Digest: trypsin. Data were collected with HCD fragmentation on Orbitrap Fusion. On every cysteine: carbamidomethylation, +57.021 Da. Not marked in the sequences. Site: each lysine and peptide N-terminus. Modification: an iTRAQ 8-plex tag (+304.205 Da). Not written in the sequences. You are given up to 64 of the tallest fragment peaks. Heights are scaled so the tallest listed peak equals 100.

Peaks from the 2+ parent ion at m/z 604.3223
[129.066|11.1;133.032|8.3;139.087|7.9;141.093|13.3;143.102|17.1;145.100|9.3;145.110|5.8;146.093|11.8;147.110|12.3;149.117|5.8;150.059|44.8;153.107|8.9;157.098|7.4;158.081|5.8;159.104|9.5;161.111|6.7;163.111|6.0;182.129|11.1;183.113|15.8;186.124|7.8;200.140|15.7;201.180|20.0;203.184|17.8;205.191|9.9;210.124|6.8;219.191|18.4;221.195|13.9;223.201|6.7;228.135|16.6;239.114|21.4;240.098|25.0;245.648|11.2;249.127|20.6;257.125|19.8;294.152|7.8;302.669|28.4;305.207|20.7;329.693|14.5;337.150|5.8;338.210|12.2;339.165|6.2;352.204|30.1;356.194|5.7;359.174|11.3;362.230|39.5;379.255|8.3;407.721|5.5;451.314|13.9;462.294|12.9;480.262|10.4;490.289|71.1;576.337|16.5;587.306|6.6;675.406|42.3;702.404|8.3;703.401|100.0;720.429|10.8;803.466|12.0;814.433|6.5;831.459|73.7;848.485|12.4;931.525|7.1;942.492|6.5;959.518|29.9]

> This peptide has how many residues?
Residues: 8.

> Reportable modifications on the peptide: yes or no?
The answer is no.

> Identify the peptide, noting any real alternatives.
GQNVQQVM
Match probability: 99%

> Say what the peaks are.
y1 (150.059); y2 (249.127); internal VQQ (356.194); y3-18 (359.174); b1 (362.230); a2 (462.294); b2 (490.289); a3 (576.337); b3-17 (587.306); a4 (675.406); b4 (703.401); a5 (803.466); b5-17 (814.433); b5 (831.459); a6 (931.525); b6-17 (942.492); b6 (959.518)

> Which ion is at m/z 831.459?
m/z 831.459 is assigned as b5, that is, the first 5 residues (GQNVQ), charge 1+.